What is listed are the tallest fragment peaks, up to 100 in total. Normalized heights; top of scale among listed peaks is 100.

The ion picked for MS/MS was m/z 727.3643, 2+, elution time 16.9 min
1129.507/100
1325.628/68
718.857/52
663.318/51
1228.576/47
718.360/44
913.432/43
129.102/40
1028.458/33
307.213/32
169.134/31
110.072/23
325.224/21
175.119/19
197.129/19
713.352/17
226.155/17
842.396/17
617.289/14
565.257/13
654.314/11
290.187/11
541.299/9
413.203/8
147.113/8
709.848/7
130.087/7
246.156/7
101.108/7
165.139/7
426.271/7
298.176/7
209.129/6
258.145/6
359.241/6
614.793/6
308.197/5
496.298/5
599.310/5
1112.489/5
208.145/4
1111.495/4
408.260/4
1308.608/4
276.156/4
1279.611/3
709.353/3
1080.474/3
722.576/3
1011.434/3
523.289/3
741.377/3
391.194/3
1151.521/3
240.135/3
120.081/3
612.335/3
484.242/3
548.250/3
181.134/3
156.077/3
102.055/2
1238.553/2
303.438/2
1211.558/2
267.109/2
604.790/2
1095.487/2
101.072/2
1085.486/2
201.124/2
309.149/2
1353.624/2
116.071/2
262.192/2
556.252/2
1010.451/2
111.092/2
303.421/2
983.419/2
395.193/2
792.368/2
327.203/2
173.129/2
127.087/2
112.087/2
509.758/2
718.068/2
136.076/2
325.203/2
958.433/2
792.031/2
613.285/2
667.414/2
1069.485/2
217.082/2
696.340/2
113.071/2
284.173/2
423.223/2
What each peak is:
a1	101.108
immonium E	102.055
immonium H	110.072
immonium R-NH3	112.087
int(PV-CO)	169.134
int(VT-CO)	173.129
y1	175.119
int(PV)	197.129
int(VT)	201.124
b2-H2O	208.145
b2-NH3	209.129
int(TD)	217.082
b2	226.155
y2	246.156
int(PVT)	298.176
b3-H2O	307.213
b3-NH3	308.197
b3	325.224
y3	359.241
b4-H2O	408.260
int(PVTD)	413.203
b4	426.271
int(PVTDA)	484.242
y4	496.298
b5-H2O	523.289
b5	541.299
b10(2+)	548.250
y10-H2O(2+)	556.252
y10(2+)	565.257
y5	599.310
b11(2+)	604.790
b6	612.335
int(PVTDAE)	613.285
y11(2+)	614.793
y12-H2O(2+)	654.314
y12(2+)	663.318
y6	713.352
parent-H2O(2+)	718.360
parent-NH3(2+)	718.857
b7	741.377
y7	842.396
y8	913.432
b9	958.433
y9-H2O	1010.451
y9-NH3	1011.434
y9	1028.458
b10	1095.487
y10-H2O	1111.495
y10-NH3	1112.489
y10	1129.507
y11-NH3	1211.558
y11	1228.576
b12	1279.611
y12-NH3	1308.608
y12	1325.628
Putative peptide: KPVTDAENCHLAR
Probability: 0.99
Chemical formula: C60H100N20O20S; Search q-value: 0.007; Protein: Serotransferrin (TF, Q29443); Species: Bos taurus; Neutral mass: 1452.714 Da; Residues the ladder does not order: none

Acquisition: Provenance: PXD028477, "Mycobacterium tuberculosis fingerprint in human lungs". The study's record names Homo sapiens and Mycobacterium tuberculosis H37Rv. Sample details: material: exhaled breath condensate; extract: total protein, trypsin digest. Proteolysis: trypsin. Run on Q Exactive HF-X.